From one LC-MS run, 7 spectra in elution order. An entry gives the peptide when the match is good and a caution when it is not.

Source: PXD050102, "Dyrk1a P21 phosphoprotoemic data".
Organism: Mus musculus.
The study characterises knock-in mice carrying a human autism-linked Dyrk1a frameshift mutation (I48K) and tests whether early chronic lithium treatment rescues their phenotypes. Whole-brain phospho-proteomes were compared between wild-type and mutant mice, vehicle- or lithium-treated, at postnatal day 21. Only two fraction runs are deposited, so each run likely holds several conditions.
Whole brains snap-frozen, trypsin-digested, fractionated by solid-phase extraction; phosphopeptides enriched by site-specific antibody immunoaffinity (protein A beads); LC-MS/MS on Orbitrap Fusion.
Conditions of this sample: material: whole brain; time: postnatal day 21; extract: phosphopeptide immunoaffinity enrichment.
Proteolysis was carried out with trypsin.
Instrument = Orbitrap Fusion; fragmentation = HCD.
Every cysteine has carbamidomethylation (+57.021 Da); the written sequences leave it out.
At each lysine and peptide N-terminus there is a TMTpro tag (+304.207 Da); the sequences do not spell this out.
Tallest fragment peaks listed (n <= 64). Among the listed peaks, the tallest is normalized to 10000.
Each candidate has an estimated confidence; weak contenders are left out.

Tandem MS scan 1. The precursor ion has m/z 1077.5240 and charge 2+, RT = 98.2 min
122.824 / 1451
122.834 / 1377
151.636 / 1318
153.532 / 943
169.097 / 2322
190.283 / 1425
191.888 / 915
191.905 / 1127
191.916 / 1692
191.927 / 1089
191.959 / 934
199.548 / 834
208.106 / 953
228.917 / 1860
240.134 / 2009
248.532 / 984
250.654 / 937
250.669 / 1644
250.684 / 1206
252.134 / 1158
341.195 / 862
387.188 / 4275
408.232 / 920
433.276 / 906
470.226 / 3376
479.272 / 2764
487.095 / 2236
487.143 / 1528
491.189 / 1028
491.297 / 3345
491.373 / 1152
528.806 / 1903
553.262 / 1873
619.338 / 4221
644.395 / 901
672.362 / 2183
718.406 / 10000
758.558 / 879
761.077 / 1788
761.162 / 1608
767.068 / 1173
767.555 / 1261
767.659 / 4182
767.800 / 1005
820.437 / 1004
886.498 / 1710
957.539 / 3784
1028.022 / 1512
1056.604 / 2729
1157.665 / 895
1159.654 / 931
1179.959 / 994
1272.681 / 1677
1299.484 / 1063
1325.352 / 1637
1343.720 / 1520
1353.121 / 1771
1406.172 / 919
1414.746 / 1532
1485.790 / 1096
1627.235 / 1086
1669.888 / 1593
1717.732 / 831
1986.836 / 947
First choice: QADVPAAVTDAAATT(ph)PAAE
Certainty: fairly high, 90%
Also possible: QADVPAAVTDAAAT(ph)TPAAE [very low, 5%]
Localization is not certain.
Observed mass: 2153.033 Da
Assigned peaks, assuming the first:
122.824 / 1451 ?
122.834 / 1377 ?
151.636 / 1318 ?
153.532 / 943 ?
169.097 / 2322 ?
190.283 / 1425 ?
191.888 / 915 ?
191.905 / 1127 ?
191.916 / 1692 ?
191.927 / 1089 ?
191.959 / 934 ?
199.548 / 834 ?
208.106 / 953 ?
228.917 / 1860 ?
240.134 / 2009 int(PAA)
248.532 / 984 ?
250.654 / 937 ?
250.669 / 1644 ?
250.684 / 1206 ?
252.134 / 1158 ?
341.195 / 862 ?
387.188 / 4275 y4
408.232 / 920 ?
433.276 / 906 b1
470.226 / 3376 y5-H3PO4
479.272 / 2764 ?
487.095 / 2236 ?
487.143 / 1528 ?
491.189 / 1028 ?
491.297 / 3345 ?
491.373 / 1152 ?
528.806 / 1903 ?
553.262 / 1873 ?
619.338 / 4221 b3
644.395 / 901 ?
672.362 / 2183 ?
718.406 / 10000 b4
758.558 / 879 ?
761.077 / 1788 ?
761.162 / 1608 ?
767.068 / 1173 ?
767.555 / 1261 ?
767.659 / 4182 ?
767.800 / 1005 ?
820.437 / 1004 ?
886.498 / 1710 b6
957.539 / 3784 b7
1028.022 / 1512 ?
1056.604 / 2729 b8
1157.665 / 895 b9
1159.654 / 931 ?
1179.959 / 994 ?
1272.681 / 1677 b10
1299.484 / 1063 ?
1325.352 / 1637 ?
1343.720 / 1520 b11
1353.121 / 1771 ?
1406.172 / 919 ?
1414.746 / 1532 b12
1485.790 / 1096 b13
1627.235 / 1086 ?
1669.888 / 1593 b15-H3PO4
1717.732 / 831 ?
1986.836 / 947 ?

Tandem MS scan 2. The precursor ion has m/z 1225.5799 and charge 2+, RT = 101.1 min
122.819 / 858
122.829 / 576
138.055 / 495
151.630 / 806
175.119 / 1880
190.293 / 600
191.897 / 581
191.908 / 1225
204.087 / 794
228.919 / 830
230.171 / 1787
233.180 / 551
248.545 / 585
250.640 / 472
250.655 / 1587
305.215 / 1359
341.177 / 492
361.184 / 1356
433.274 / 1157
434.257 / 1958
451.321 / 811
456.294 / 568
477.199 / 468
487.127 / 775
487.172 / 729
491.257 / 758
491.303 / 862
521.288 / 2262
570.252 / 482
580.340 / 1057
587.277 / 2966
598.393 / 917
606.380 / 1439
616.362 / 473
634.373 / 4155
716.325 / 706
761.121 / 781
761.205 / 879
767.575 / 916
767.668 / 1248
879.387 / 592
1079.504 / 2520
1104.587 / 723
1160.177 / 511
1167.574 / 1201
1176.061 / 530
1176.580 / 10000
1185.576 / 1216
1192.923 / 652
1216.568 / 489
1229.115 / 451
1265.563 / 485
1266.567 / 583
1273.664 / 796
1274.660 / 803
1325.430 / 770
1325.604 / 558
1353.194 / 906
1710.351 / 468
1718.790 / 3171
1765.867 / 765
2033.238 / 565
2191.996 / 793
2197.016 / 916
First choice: ESLPS(ph)TVSAN(deam)SLYEPEGER
Certainty: fairly high, 90%
Observed mass: 2449.145 Da
Assigned peaks:
122.819 / 858 ?
122.829 / 576 ?
138.055 / 495 ?
151.630 / 806 ?
175.119 / 1880 y1
190.293 / 600 ?
191.897 / 581 ?
191.908 / 1225 ?
204.087 / 794 ?
228.919 / 830 ?
230.171 / 1787 ?
233.180 / 551 ?
248.545 / 585 ?
250.640 / 472 ?
250.655 / 1587 ?
305.215 / 1359 intact tag
341.177 / 492 ?
361.184 / 1356 y3
433.274 / 1157 ?
434.257 / 1958 b1
451.321 / 811 ?
456.294 / 568 ?
477.199 / 468 ?
487.127 / 775 ?
487.172 / 729 ?
491.257 / 758 ?
491.303 / 862 ?
521.288 / 2262 b2
570.252 / 482 y5-NH3
580.340 / 1057 ?
587.277 / 2966 y5
598.393 / 917 ?
606.380 / 1439 a3
616.362 / 473 b3-H2O
634.373 / 4155 b3
716.325 / 706 y6
761.121 / 781 ?
761.205 / 879 ?
767.575 / 916 ?
767.668 / 1248 ?
879.387 / 592 y7
1079.504 / 2520 y9
1104.587 / 723 ?
1160.177 / 511 ?
1167.574 / 1201 b8-H2O
1176.061 / 530 ?
1176.580 / 10000 p-H3PO4++
1185.576 / 1216 b8
1192.923 / 652 ?
1216.568 / 489 p-H2O++
1229.115 / 451 ?
1265.563 / 485 y11
1266.567 / 583 y11 isotope
1273.664 / 796 b10-H3PO4
1274.660 / 803 b10-H3PO4 isotope
1325.430 / 770 ?
1325.604 / 558 ?
1353.194 / 906 ?
1710.351 / 468 ?
1718.790 / 3171 y16-H3PO4
1765.867 / 765 b14-H3PO4
2033.238 / 565 ?
2191.996 / 793 ?
2197.016 / 916 ?

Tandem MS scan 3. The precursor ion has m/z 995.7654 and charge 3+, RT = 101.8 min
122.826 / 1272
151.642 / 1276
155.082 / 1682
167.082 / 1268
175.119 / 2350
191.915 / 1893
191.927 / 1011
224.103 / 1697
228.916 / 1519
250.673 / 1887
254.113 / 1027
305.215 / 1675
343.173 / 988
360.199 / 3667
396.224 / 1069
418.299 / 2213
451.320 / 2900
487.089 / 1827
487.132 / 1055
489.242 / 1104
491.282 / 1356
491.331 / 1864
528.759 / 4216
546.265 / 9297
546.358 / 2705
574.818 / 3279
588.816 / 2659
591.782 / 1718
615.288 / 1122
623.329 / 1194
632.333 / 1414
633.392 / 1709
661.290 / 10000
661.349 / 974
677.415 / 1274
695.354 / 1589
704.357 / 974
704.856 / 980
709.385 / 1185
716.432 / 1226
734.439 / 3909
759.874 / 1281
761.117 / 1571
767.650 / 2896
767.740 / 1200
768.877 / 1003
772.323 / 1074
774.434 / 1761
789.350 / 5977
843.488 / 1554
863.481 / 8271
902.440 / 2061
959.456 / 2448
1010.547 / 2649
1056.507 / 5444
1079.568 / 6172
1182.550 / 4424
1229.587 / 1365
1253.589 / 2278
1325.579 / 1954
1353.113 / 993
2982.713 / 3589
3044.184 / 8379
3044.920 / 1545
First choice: LQSTEFS(ph)PS(ph)GSEAGSPGLQN(deam)GEGQR
Certainty: fairly high, 90%
Observed mass: 2984.274 Da
Assigned peaks:
122.826 / 1272 ?
151.642 / 1276 ?
155.082 / 1682 int(PG)
167.082 / 1268 ?
175.119 / 2350 y1
191.915 / 1893 ?
191.927 / 1011 ?
224.103 / 1697 ?
228.916 / 1519 ?
250.673 / 1887 ?
254.113 / 1027 ?
305.215 / 1675 intact tag
343.173 / 988 y3-NH3
360.199 / 3667 y3
396.224 / 1069 int(PGLQ)
418.299 / 2213 b1
451.320 / 2900 ?
487.089 / 1827 ?
487.132 / 1055 ?
489.242 / 1104 y4
491.282 / 1356 ?
491.331 / 1864 ?
528.759 / 4216 y10++
546.265 / 9297 y5
546.358 / 2705 b2
574.818 / 3279 ?
588.816 / 2659 ?
591.782 / 1718 y12-H2O++
615.288 / 1122 ?
623.329 / 1194 ?
632.333 / 1414 ?
633.392 / 1709 b3
661.290 / 10000 y6
661.349 / 974 ?
677.415 / 1274 ?
695.354 / 1589 ?
704.357 / 974 ?
704.856 / 980 ?
709.385 / 1185 ?
716.432 / 1226 b4-H2O
734.439 / 3909 b4
759.874 / 1281 ?
761.117 / 1571 ?
767.650 / 2896 ?
767.740 / 1200 ?
768.877 / 1003 ?
772.323 / 1074 y7-NH3
774.434 / 1761 ?
789.350 / 5977 y7
843.488 / 1554 ?
863.481 / 8271 b5
902.440 / 2061 y8
959.456 / 2448 y9
1010.547 / 2649 b6
1056.507 / 5444 y10
1079.568 / 6172 b7-H3PO4
1182.550 / 4424 y12-H2O
1229.587 / 1365 ?
1253.589 / 2278 y13-H2O
1325.579 / 1954 ?
1353.113 / 993 ?
2982.713 / 3589 ?
3044.184 / 8379 ?
3044.920 / 1545 ?

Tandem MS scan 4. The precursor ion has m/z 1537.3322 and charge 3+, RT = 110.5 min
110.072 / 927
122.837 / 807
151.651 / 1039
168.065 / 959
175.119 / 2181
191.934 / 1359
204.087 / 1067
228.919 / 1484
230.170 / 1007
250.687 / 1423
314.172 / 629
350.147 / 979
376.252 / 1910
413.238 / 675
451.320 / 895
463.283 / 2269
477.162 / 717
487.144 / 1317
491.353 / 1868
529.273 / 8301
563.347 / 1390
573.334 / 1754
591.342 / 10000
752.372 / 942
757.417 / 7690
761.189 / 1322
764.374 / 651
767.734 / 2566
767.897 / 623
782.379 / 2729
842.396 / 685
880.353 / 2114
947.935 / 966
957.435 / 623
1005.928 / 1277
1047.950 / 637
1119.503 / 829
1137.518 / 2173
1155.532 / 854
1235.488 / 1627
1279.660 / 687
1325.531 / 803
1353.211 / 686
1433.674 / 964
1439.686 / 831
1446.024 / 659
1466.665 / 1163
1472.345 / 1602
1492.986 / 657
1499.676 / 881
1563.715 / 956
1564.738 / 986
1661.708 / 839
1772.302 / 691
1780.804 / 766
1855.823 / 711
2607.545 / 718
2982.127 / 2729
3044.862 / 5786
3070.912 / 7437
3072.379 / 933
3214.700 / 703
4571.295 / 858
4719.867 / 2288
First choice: ASQPS(ph)PPAQEAGYS(ph)TLAQSYTPDHPSELPEEPSS(ph)PQER
Certainty: low, 60%
Also possible: ASQPS(ph)PPAQEAGYSTLAQSYT(ph)PDHPSELPEEPS(ph)SPQER [very low, 10%]; ASQPS(ph)PPAQEAGYS(ph)TLAQSYTPDHPSELPEEPS(ph)SPQER [very low, 5%]; ASQPS(ph)PPAQEAGYSTLAQS(ph)YTPDHPSELPEEPS(ph)SPQER [very low, 5%]; anything else [very low, 20%]
Localization is not certain.
Observed mass: 4608.975 Da
Assigned peaks, assuming the first:
110.072 / 927 imm. H
122.837 / 807 ?
151.651 / 1039 ?
168.065 / 959 ?
175.119 / 2181 y1
191.934 / 1359 ?
204.087 / 1067 ?
228.919 / 1484 ?
230.170 / 1007 ?
250.687 / 1423 ?
314.172 / 629 ?
350.147 / 979 int(PDH)
376.252 / 1910 b1
413.238 / 675 ?
451.320 / 895 ?
463.283 / 2269 b2
477.162 / 717 ?
487.144 / 1317 ?
491.353 / 1868 ?
529.273 / 8301 y4
563.347 / 1390 a3
573.334 / 1754 b3-H2O
591.342 / 10000 b3
752.372 / 942 ?
757.417 / 7690 b5-H3PO4
761.189 / 1322 ?
764.374 / 651 ?
767.734 / 2566 ?
767.897 / 623 ?
782.379 / 2729 y7-H3PO4
842.396 / 685 ?
880.353 / 2114 y7
947.935 / 966 ?
957.435 / 623 ?
1005.928 / 1277 y17++
1047.950 / 637 ?
1119.503 / 829 ?
1137.518 / 2173 y10-H3PO4
1155.532 / 854 ?
1235.488 / 1627 y10
1279.660 / 687 b10-H3PO4
1325.531 / 803 ?
1353.211 / 686 ?
1433.674 / 964 ?
1439.686 / 831 ?
1446.024 / 659 ?
1466.665 / 1163 y13-H3PO4
1472.345 / 1602 ?
1492.986 / 657 ?
1499.676 / 881 ?
1563.715 / 956 y14-H3PO4
1564.738 / 986 ?
1661.708 / 839 y14
1772.302 / 691 ?
1780.804 / 766 ?
1855.823 / 711 ?
2607.545 / 718 ?
2982.127 / 2729 ?
3044.862 / 5786 ?
3070.912 / 7437 ?
3072.379 / 933 ?
3214.700 / 703 ?
4571.295 / 858 ?
4719.867 / 2288 ?

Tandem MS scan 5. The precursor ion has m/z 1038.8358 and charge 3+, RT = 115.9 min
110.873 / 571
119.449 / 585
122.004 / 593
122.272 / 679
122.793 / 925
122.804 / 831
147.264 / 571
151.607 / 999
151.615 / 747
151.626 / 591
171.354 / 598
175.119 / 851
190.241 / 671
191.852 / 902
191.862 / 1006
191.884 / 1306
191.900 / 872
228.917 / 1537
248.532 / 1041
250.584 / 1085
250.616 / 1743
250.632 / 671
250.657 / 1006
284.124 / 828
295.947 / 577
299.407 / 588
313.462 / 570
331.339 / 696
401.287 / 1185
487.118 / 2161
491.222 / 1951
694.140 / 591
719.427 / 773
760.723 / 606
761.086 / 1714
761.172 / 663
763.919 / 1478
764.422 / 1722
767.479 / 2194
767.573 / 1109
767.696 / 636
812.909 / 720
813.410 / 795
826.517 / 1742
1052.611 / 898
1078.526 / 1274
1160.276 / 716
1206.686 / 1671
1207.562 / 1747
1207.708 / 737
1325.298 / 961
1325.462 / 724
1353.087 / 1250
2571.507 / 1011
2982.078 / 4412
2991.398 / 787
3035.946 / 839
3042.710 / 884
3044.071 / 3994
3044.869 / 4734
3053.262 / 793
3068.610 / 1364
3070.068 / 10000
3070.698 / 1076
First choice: TLAEEDDEPEGPPGS(ph)PGPEPQTVLLR
Certainty: fairly high, 90%
Observed mass: 3113.486 Da
Assigned peaks:
110.873 / 571 ?
119.449 / 585 ?
122.004 / 593 ?
122.272 / 679 ?
122.793 / 925 ?
122.804 / 831 ?
147.264 / 571 ?
151.607 / 999 ?
151.615 / 747 ?
151.626 / 591 ?
171.354 / 598 ?
175.119 / 851 y1
190.241 / 671 ?
191.852 / 902 ?
191.862 / 1006 ?
191.884 / 1306 ?
191.900 / 872 ?
228.917 / 1537 ?
248.532 / 1041 ?
250.584 / 1085 ?
250.616 / 1743 ?
250.632 / 671 ?
250.657 / 1006 ?
284.124 / 828 ?
295.947 / 577 ?
299.407 / 588 ?
313.462 / 570 ?
331.339 / 696 ?
401.287 / 1185 y3
487.118 / 2161 ?
491.222 / 1951 ?
694.140 / 591 ?
719.427 / 773 b4
760.723 / 606 ?
761.086 / 1714 ?
761.172 / 663 ?
763.919 / 1478 y15-H3PO4++
764.422 / 1722 y15-H3PO4++ isotope
767.479 / 2194 ?
767.573 / 1109 ?
767.696 / 636 ?
812.909 / 720 y15++
813.410 / 795 y15++ isotope
826.517 / 1742 y7
1052.611 / 898 y9
1078.526 / 1274 b7
1160.276 / 716 ?
1206.686 / 1671 y11
1207.562 / 1747 b8
1207.708 / 737 ?
1325.298 / 961 ?
1325.462 / 724 ?
1353.087 / 1250 ?
2571.507 / 1011 ?
2982.078 / 4412 ?
2991.398 / 787 ?
3035.946 / 839 ?
3042.710 / 884 ?
3044.071 / 3994 ?
3044.869 / 4734 ?
3053.262 / 793 ?
3068.610 / 1364 ?
3070.068 / 10000 ?
3070.698 / 1076 ?

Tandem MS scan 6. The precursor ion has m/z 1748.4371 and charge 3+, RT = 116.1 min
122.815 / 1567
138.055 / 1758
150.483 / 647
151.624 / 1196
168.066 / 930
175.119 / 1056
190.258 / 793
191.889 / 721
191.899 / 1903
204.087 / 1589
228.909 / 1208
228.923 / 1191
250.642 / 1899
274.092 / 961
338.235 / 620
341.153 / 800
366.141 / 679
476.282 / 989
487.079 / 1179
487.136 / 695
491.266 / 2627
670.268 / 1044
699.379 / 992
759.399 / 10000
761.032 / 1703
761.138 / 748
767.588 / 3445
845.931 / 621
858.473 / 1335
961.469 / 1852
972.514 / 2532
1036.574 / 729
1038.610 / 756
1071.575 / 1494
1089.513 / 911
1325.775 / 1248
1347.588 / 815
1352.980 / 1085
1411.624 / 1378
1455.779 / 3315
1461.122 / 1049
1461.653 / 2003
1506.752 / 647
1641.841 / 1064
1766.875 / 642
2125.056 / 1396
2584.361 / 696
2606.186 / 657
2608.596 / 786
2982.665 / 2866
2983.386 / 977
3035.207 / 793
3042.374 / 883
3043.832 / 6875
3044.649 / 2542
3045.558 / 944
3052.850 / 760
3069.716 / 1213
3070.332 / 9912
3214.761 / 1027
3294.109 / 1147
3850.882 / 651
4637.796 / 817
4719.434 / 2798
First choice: GEKDETEYEYS(ph)GS(ph)EEEEEEVPEQEGEPSSIVNVPGESTLR with an M+2 precursor
Certainty: low, 60%
Also possible: GEKDETEY(ph)EYS(ph)GSEEEEEEVPEQEGEPSSIVNVPGESTLR with an M+2 precursor [very low, 5%]; GEKDETEY(ph)EYSGS(ph)EEEEEEVPEQEGEPSSIVNVPGESTLR with an M+2 precursor [very low, 5%]; anything else [very low, 30%]
Localization is not certain.
Observed mass: 5242.289 Da (M+2 peak)
Assigned peaks, assuming the first:
122.815 / 1567 ?
138.055 / 1758 ?
150.483 / 647 ?
151.624 / 1196 ?
168.066 / 930 ?
175.119 / 1056 y1
190.258 / 793 ?
191.889 / 721 ?
191.899 / 1903 ?
204.087 / 1589 ?
228.909 / 1208 ?
228.923 / 1191 ?
250.642 / 1899 ?
274.092 / 961 ?
338.235 / 620 ?
341.153 / 800 ?
366.141 / 679 ?
476.282 / 989 y4
487.079 / 1179 ?
487.136 / 695 ?
491.266 / 2627 ?
670.268 / 1044 int(PEQEGE)
699.379 / 992 b7++
759.399 / 10000 y7
761.032 / 1703 ?
761.138 / 748 ?
767.588 / 3445 ?
845.931 / 621 ?
858.473 / 1335 y8
961.469 / 1852 b11-H3PO4++
972.514 / 2532 y9
1036.574 / 729 ?
1038.610 / 756 b4
1071.575 / 1494 y10
1089.513 / 911 ?
1325.775 / 1248 ?
1347.588 / 815 ?
1352.980 / 1085 ?
1411.624 / 1378 ?
1455.779 / 3315 y14
1461.122 / 1049 ?
1461.653 / 2003 ?
1506.752 / 647 ?
1641.841 / 1064 y16
1766.875 / 642 ?
2125.056 / 1396 y20
2584.361 / 696 ?
2606.186 / 657 ?
2608.596 / 786 ?
2982.665 / 2866 ?
2983.386 / 977 ?
3035.207 / 793 ?
3042.374 / 883 ?
3043.832 / 6875 ?
3044.649 / 2542 ?
3045.558 / 944 ?
3052.850 / 760 ?
3069.716 / 1213 ?
3070.332 / 9912 ?
3214.761 / 1027 ?
3294.109 / 1147 ?
3850.882 / 651 ?
4637.796 / 817 ?
4719.434 / 2798 ?

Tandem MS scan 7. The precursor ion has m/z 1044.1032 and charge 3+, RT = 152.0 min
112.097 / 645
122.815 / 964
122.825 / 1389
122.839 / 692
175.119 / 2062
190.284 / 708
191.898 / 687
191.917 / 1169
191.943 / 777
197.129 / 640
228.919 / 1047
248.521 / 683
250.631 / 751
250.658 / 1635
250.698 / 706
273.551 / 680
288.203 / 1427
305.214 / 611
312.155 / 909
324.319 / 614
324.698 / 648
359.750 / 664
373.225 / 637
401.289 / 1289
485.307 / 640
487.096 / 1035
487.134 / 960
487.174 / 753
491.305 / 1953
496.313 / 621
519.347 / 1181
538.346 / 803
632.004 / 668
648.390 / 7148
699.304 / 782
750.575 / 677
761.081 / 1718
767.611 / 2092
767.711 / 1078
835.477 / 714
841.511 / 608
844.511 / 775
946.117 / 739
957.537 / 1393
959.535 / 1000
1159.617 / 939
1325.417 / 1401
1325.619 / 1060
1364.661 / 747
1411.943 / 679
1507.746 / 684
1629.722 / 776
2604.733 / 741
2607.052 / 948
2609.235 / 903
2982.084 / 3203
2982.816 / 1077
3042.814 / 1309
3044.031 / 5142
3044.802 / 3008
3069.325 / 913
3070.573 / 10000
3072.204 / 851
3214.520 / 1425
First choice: TLEPVDTEEDS(ph)DAS(ph)DEDS(ph)LHLLR
Certainty: very low, 35%
Also possible: TLEPVDT(ph)EEDSDAS(ph)DEDS(ph)LHLLR [very low, 25%]; TLEPVDT(ph)EEDS(ph)DASDEDS(ph)LHLLR [very low, 20%]; anything else [very low, 20%]
Localization is not certain.
Observed mass: 3129.288 Da
Assigned peaks, assuming the first:
112.097 / 645 ?
122.815 / 964 ?
122.825 / 1389 ?
122.839 / 692 ?
175.119 / 2062 y1
190.284 / 708 ?
191.898 / 687 ?
191.917 / 1169 ?
191.943 / 777 ?
197.129 / 640 ?
228.919 / 1047 ?
248.521 / 683 ?
250.631 / 751 ?
250.658 / 1635 ?
250.698 / 706 ?
273.551 / 680 ?
288.203 / 1427 y2
305.214 / 611 intact tag
312.155 / 909 ?
324.319 / 614 ?
324.698 / 648 ?
359.750 / 664 ?
373.225 / 637 ?
401.289 / 1289 y3
485.307 / 640 ?
487.096 / 1035 ?
487.134 / 960 ?
487.174 / 753 ?
491.305 / 1953 ?
496.313 / 621 ?
519.347 / 1181 b2
538.346 / 803 y4
632.004 / 668 ?
648.390 / 7148 b3
699.304 / 782 ?
750.575 / 677 ?
761.081 / 1718 ?
767.611 / 2092 ?
767.711 / 1078 ?
835.477 / 714 y7-H3PO4
841.511 / 608 ?
844.511 / 775 b5
946.117 / 739 ?
957.537 / 1393 ?
959.535 / 1000 b6
1159.617 / 939 ?
1325.417 / 1401 ?
1325.619 / 1060 ?
1364.661 / 747 ?
1411.943 / 679 ?
1507.746 / 684 ?
1629.722 / 776 ?
2604.733 / 741 ?
2607.052 / 948 ?
2609.235 / 903 ?
2982.084 / 3203 ?
2982.816 / 1077 ?
3042.814 / 1309 ?
3044.031 / 5142 ?
3044.802 / 3008 ?
3069.325 / 913 ?
3070.573 / 10000 ?
3072.204 / 851 ?
3214.520 / 1425 ?